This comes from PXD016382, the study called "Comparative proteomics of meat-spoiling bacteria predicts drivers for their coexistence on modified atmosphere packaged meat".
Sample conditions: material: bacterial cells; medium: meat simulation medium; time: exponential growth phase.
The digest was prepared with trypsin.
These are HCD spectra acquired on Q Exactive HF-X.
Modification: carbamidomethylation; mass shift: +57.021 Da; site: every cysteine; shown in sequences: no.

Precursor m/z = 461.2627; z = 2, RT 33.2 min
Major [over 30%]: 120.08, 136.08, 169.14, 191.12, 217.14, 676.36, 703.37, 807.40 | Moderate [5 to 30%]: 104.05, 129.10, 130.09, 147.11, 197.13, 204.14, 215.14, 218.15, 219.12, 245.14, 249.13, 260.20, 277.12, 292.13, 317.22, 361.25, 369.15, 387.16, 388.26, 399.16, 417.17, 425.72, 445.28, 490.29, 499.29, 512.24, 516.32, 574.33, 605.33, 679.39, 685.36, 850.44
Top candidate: ELYQAVAK
Confidence: 99%
Mods: none | Chemical formula: C42H68N10O13 | Intensity explained: 16% | Cleavages seen: 5 of 7 | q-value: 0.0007 | From protein: 2-succinyl-5-enolpyruvyl-6-hydroxy-3-cyclohexene-1-carboxylate synthase (menD, A0A7Z8CZF7) | Residues: 565-572 | Residues whose order the peaks leave open: E1-L2, V6-A7
Peak annotations:
| m/z | ion |
|---|---|
| 136.08 | imm(Y) |
| 317.22 | y3 |
| 147.11 | y1 |
| 129.10 | y1-H2O |
| 215.14 | a2 |
| 679.39 | y6 |
| 388.26 | y4 |
| 130.09 | y1-NH3 |
| 499.29 | y5-NH3 |
| 516.32 | y5 |
Apparently also in the isolation window: IMADETIK, charge 2, m/z 460.75; its peaks: b2 245.14, y2 260.20, y3 361.25, y4 490.29, y5 605.33, y6 676.36, y7 807.40